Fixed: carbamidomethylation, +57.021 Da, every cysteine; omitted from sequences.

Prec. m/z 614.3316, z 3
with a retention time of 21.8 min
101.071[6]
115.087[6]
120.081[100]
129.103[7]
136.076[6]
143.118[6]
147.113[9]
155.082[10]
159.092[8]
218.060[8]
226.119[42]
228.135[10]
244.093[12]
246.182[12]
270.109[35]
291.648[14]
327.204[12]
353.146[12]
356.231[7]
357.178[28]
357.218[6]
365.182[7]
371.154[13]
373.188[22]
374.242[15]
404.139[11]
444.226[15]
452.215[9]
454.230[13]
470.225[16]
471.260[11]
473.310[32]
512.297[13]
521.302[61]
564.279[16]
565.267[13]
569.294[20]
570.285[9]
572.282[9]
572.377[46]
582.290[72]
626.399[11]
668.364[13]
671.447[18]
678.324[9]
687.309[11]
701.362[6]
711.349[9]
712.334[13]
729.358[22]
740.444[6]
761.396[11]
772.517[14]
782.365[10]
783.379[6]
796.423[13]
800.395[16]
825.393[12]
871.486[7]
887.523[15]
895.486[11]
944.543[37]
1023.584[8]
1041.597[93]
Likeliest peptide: QDLPQFAPGDTVVVQVK
Conf.: almost certain
Modifications: none; Formula: C83H133N21O26; Error: -0.1 ppm; Matched intensity: 78%; Cleavages seen: 14 of 16; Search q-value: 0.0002; Measured neutral mass: 1839.973 Da; Order not shown by the fragments: Q1-D2, D10-T11
Ions assigned:
147.113	y1
246.182	y2
374.242	y3
473.310	y4
572.377	y5
671.447	y6
887.523	y8
944.543	y9
1041.597	y10
521.302	y10(2+)
244.093	b2
357.178	b3
454.230	b4
582.290	b5
729.358	b6
800.395	b7
129.103	y1-H2O
356.231	y3-H2O
357.218	y3-NH3
1023.584	y10-H2O
512.297	y10-H2O(2+)
564.279	b5-H2O
565.267	b5-NH3
711.349	b6-H2O
712.334	b6-NH3
101.071	a1
701.362	a6
155.082	PG internal
226.119	PQ internal
228.135	VQ internal
270.109	PGD internal
327.204	VVQ internal
371.154	PGDT internal
373.188	PQF internal
444.226	PQFA internal
470.225	PGDTV internal
569.294	PGDTVV internal
120.081	imm(F)

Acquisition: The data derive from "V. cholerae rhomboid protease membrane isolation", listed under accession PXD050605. The sample was obtained from Vibrio cholerae O1 biovar El Tor str. N16961. Experimental condition: strain: N16961; material: membrane fraction; fraction: gel band 10. The proteins were cleaved with trypsin. The measurements were made on Orbitrap Fusion Lumos.